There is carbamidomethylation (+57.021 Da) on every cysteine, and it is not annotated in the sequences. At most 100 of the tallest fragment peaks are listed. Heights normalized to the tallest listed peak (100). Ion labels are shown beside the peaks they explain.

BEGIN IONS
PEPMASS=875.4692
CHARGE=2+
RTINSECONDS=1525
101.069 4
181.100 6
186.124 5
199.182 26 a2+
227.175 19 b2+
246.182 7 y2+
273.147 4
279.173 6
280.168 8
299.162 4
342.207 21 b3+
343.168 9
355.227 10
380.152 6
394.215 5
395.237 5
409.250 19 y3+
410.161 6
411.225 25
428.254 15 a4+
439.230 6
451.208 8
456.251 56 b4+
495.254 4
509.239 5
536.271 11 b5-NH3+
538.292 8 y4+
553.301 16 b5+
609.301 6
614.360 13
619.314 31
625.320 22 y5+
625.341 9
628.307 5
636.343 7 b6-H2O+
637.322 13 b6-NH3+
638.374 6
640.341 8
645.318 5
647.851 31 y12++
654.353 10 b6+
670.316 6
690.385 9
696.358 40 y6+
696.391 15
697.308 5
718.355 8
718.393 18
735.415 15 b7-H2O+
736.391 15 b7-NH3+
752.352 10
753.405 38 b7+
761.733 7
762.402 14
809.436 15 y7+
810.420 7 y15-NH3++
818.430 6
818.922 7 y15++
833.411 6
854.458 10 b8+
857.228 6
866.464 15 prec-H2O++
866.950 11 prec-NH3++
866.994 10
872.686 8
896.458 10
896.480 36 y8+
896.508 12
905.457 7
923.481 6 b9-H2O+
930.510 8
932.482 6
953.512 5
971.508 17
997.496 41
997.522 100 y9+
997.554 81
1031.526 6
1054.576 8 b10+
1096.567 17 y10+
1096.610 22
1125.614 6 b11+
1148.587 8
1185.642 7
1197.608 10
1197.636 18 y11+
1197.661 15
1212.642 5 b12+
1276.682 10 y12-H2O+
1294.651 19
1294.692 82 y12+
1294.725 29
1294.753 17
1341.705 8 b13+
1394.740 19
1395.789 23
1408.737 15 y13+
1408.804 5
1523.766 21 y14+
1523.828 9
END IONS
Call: LLDNPTVTSIASEYVK
Match probability: 0.99
PTMs: none
Theoretical neutral mass: 1748.9196 Da
Share of listed intensity explained: 52%
Neutral mass: 1748.924 Da
Residues whose order the peaks leave open: V15-K16

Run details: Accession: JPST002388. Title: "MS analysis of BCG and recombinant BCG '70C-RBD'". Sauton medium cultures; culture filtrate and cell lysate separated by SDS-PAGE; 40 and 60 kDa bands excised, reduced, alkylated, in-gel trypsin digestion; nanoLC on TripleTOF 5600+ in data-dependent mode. Conditions of this sample: organism: Mycobacterium bovis BCG; medium: Sauton medium; extract: SDS-PAGE gel band, in-gel trypsin digest. The digestion used trypsin. Instrument of acquisition: TripleTOF 5600.